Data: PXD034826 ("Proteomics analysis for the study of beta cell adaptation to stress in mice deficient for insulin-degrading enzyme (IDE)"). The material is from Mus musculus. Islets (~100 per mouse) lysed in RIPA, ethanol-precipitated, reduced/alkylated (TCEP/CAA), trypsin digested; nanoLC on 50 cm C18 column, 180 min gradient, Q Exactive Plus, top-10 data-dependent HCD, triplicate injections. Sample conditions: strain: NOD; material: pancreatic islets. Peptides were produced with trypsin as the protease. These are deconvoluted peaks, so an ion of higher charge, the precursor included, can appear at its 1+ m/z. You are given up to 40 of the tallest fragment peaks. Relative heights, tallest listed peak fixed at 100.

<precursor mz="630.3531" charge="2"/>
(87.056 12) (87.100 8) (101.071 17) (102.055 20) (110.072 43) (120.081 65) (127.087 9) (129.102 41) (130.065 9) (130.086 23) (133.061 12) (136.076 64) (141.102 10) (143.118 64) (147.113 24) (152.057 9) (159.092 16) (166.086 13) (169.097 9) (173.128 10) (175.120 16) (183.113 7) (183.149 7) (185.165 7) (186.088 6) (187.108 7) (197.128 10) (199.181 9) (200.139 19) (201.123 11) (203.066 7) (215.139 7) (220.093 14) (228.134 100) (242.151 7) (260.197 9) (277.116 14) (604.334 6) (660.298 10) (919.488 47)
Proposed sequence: (+57.02)-LGIPDAVNYIK
Match probability: 0.35
Alternative assignments: something else 0.65
Identified fragments: {"y_1": 147.113, "y_2": 260.197, "y_8": 919.488, "b_2": 228.134, "y_1-18": 129.102, "y_1-17": 130.086, "a_1": 143.118, "a_2": 200.139, "int PDAVNY": 660.298, "immonium N": 87.056, "immonium Y": 136.076}